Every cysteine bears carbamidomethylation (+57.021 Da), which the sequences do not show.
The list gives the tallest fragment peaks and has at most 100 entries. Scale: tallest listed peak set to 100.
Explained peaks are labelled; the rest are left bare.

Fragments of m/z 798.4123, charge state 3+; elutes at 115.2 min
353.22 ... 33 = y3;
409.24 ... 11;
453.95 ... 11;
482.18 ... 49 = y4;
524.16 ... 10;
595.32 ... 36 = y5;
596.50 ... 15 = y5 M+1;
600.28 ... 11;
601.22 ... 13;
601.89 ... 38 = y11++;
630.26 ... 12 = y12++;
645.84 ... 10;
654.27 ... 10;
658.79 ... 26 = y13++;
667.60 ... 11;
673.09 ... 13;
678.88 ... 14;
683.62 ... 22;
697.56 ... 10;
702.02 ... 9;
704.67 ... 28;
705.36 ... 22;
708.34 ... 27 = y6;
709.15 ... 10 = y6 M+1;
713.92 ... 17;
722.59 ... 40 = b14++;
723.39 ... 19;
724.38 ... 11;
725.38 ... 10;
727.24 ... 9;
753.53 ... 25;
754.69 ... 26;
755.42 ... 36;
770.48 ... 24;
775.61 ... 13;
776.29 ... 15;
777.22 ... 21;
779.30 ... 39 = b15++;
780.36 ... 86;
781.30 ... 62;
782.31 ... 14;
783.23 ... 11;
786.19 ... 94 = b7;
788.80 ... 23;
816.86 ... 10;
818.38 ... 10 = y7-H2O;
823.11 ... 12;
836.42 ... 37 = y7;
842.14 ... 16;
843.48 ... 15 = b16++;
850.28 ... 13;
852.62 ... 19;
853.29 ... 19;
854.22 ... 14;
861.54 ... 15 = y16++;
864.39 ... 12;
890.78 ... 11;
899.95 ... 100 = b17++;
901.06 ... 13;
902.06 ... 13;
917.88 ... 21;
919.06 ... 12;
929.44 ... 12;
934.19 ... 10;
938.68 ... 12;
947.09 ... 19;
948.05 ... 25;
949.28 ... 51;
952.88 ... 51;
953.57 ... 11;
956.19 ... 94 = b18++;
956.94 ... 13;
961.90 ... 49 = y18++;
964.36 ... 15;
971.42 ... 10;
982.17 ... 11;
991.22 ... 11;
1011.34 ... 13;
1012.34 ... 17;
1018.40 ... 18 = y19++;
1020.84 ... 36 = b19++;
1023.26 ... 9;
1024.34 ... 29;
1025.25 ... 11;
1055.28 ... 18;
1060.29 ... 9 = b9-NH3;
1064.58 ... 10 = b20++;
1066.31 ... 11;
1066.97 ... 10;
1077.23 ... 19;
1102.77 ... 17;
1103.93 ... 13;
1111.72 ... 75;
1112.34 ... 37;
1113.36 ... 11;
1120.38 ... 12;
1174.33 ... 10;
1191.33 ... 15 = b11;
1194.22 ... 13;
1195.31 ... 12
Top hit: ELDLSNNCMGGPGVLQLLESLK[+6.0201], 99%
PTMs: a heavy SILAC label on K22
Molecular formula: C95[13C]6H171N27O35S2
Calculated mass: 2392.2074 Da
Precursor mass error: +3.2 ppm
Cleavages seen: 14 of 21
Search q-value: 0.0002
Taxon: Mus musculus
Neutral mass: 2392.215 Da
Residues the ladder does not order: E1-D3, S5-N6, C8-M9, P12-V14, L21-K22

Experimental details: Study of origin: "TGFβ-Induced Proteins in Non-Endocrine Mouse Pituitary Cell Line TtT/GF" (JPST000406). This sample is of Mus musculus origin. Sample conditions: strain: TtT/GF; material: cultured cells; silac mix: vehicle (light) and SB431542 TGFβ receptor I inhibitor (heavy); fraction: fraction 1. The enzyme used for digestion was trypsin. For these measurements the instrument was LTQ Orbitrap. The fragment scans are low resolution (about ±0.5 m/z).